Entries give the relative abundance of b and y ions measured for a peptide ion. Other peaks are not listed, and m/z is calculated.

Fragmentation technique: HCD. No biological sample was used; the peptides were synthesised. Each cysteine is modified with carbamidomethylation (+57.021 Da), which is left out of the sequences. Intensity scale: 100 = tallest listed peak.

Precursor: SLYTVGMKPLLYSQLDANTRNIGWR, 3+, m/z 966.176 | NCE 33
[175.119, 16] y1
[201.123, 21] b2
[364.187, 11] b3
[418.220, 6] y3
[465.234, 13] b4
[531.304, 3] y4
[544.291, 21] y9^2
[645.347, 4] y5
[765.892, 2] y13^2
[847.424, 7] y14^2
[880.460, 4] b8
[903.966, 7] y15^2
[960.508, 9] y16^2
[1009.034, 100] y17^2
[1073.082, 18] y18^2
[1087.576, 16] y9
[1138.602, 11] y19^2
[1167.113, 60] y20^2
[1216.647, 22] y21^2
[1267.171, 14] y22^2
[1268.665, 4] b23^2
[1348.703, 6] y23^2

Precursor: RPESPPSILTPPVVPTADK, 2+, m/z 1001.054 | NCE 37
[147.113, 17] y1
[254.161, 6] b2
[262.140, 21] y2
[333.177, 27] y3
[383.204, 10] b3
[434.225, 14] y4
[470.236, 10] b4
[489.274, 4] b9^2
[531.277, 100] y5
[539.798, 7] b10^2
[588.325, 3] b11^2
[630.346, 13] y6
[636.851, 3] b12^2
[751.373, 10] b7
[826.467, 3] y8
[864.457, 15] b8
[923.520, 18] y9
[977.541, 12] b9
[1078.589, 49] b10
[1371.763, 12] b13
[1470.832, 22] b14

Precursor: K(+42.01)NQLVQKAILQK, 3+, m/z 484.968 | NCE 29
[147.113, 100] y1
[275.171, 37] y2
[285.156, 75] b2
[350.739, 25] y6^2
[388.255, 50] y3
[413.214, 54] b3
[414.769, 10] y7^2
[464.303, 21] y8^2
[476.782, 51] b8^2
[501.340, 38] y4
[520.845, 10] y9^2
[526.298, 79] b4
[533.324, 10] b9^2
[572.377, 91] y5
[584.874, 56] y10^2
[625.367, 55] b5
[641.896, 95] y11^2
[700.472, 47] y6
[753.425, 11] b6
[828.530, 29] y7
[927.599, 12] y8
[952.557, 8] b8
[1040.683, 7] y9

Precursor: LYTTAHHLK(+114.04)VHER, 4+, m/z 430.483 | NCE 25
[175.119, 1] y1
[221.114, 2] y3^2
[277.155, 7] b2
[304.162, 2] y2
[344.861, 3] y7^3
[390.548, 5] y8^3
[391.717, 3] y5^2
[414.227, 5] y9^3
[441.220, 6] y3
[447.909, 16] y10^3
[481.592, 100] y11^3
[515.604, 2] b12^3
[516.789, 15] y7^2
[535.946, 48] y12^3
[540.289, 6] y4
[585.318, 15] y8^2
[620.837, 25] y9^2
[671.360, 34] y10^2
[721.884, 14] y11^2
[782.427, 5] y5
[895.511, 3] y6
[1032.570, 2] y7

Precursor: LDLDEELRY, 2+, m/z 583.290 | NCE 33
[182.081, 6] y1
[229.118, 54] b2
[338.182, 11] y2
[342.202, 3] b3
[451.266, 23] y3
[457.229, 4] b4
[580.309, 25] y4
[709.352, 62] y5
[824.378, 100] y6
[937.463, 88] y7
[984.500, 1] b8
[1052.490, 60] y8

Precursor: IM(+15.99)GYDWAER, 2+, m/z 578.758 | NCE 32
[175.119, 13] y1
[261.127, 17] b2
[304.162, 4] y2
[318.148, 6] b3
[375.199, 11] y3
[481.212, 2] b4
[522.216, 10] y8^2
[561.278, 32] y4
[676.305, 21] y5
[839.368, 10] y6
[896.390, 100] y7
[1043.425, 15] y8

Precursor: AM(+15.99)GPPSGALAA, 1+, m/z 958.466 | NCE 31
[219.080, 7] b2
[276.101, 17] b3
[373.154, 7] b4
[470.207, 5] b5
[557.239, 15] b6
[586.320, 14] y7
[614.260, 20] b7
[683.372, 100] y8
[685.297, 29] b8
[740.394, 40] y9
[798.381, 26] b9
[869.419, 15] b10

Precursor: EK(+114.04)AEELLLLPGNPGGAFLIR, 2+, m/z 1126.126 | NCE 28
[175.119, 1] y1
[372.188, 2] b2
[443.225, 2] b3
[572.267, 2] b4
[701.310, 2] b5
[814.394, 4] b6
[830.488, 8] y8
[927.478, 8] b7
[944.531, 2] y9
[1001.553, 3] y10
[1040.562, 19] b8
[1098.605, 100] y11
[1153.646, 33] b9
[1211.690, 28] y12
[1324.774, 15] y13
[1421.763, 2] b12
[1437.858, 8] y14
[1550.942, 3] y15
[1679.984, 2] y16

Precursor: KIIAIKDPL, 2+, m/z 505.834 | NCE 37
[229.155, 100] y2
[242.186, 33] b2
[344.182, 21] y3
[355.270, 8] b3
[426.307, 15] b4
[472.277, 23] y4
[539.392, 8] b5
[585.361, 6] y5
[656.398, 8] y6
[769.482, 6] y7
[782.513, 4] b7

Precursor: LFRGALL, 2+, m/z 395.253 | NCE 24
[132.102, 51] y1
[245.186, 11] y2
[261.160, 2] b2
[273.163, 3] b5^2
[329.705, 7] b6^2
[417.261, 3] b3
[529.346, 11] y5
[545.319, 39] b5
[658.404, 100] b6
[676.414, 16] y6

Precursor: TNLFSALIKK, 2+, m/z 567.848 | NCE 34
[147.113, 17] y1
[216.098, 100] b2
[275.208, 25] y2
[329.182, 19] b3
[388.292, 10] y3
[403.760, 2] y7^2
[460.302, 4] y8^2
[476.250, 1] b4
[501.376, 6] y4
[517.324, 4] y9^2
[572.413, 8] y5
[659.445, 49] y6
[806.513, 65] y7
[919.598, 36] y8
[1033.641, 3] y9

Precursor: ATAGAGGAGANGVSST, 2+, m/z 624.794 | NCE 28
[120.066, 59] y1
[173.092, 25] b2
[207.098, 100] y2
[244.129, 10] b3
[294.130, 61] y3
[301.151, 39] b4
[372.188, 55] b5
[393.198, 7] y4
[429.209, 25] b6
[450.219, 7] y5
[486.231, 23] b7
[557.268, 45] b8
[564.262, 4] y6
[614.289, 18] b9
[635.299, 3] y7
[685.326, 38] b10
[692.321, 4] y8
[763.358, 3] y9
[799.369, 13] b11
[820.380, 4] y10
[856.391, 46] b12
[877.401, 8] y11
[955.459, 24] b13
[1005.460, 4] y13
[1042.491, 11] b14

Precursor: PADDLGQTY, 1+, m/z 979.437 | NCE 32
[169.097, 10] b2
[182.081, 4] y1
[283.129, 4] y2
[284.124, 31] b3
[399.151, 100] b4
[512.235, 24] b5
[569.257, 11] b6
[697.315, 17] b7
[798.363, 6] b8

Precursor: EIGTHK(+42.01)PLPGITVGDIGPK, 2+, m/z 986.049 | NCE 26
[244.166, 4] y2
[301.187, 6] y3
[414.271, 17] y4
[538.262, 8] b5
[708.367, 61] b6
[717.422, 5] y14^2
[785.951, 25] y15^2
[786.436, 7] y8
[836.475, 5] y16^2
[864.986, 8] y17^2
[918.504, 18] b8
[921.528, 6] y18^2
[1053.594, 34] y11
[1263.731, 100] y13
[1433.836, 18] y14
[1557.827, 5] b15